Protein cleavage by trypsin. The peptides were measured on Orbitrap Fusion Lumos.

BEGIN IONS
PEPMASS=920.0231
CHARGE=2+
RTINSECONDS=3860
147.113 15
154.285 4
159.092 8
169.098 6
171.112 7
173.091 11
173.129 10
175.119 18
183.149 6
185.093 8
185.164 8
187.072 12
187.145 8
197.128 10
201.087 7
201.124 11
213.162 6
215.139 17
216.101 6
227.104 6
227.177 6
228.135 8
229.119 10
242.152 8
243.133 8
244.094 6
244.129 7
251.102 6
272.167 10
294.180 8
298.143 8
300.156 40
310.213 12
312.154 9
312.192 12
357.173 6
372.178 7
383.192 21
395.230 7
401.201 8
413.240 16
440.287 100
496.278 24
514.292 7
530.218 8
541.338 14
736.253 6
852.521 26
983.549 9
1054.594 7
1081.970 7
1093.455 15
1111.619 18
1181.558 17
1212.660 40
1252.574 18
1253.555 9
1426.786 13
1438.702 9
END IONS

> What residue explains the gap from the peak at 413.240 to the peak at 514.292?
That is a gap of 101.052, so it matches threonine (T) (residue mass 101.048).

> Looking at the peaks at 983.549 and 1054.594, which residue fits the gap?
The step is 71.045; alanine (A) has residue mass 71.037 and matches it.

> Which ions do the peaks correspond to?
147.113 = y1 | 187.072 = b2 | 187.145 = internal LT-CO | 197.128 = internal PV | 215.139 = internal LT | 227.177 = internal IL | 294.180 = internal PPV | 300.156 = b3 | 312.192 = internal PTL | 395.230 = b4-H2O | 413.240 = b4 | 440.287 = y4 | 496.278 = b5-H2O | 514.292 = b5 | 541.338 = y5 | 852.521 = y8 | 983.549 = y9 | 1054.594 = y10 | 1111.619 = y11 | 1212.660 = y12 | 1426.786 = y14

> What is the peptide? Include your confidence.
{"DAILTITGAMPTLTPPVK": "99%"}

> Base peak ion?
It is y4 at m/z 440.287: the last 4 residues (PPVK), charge 1+.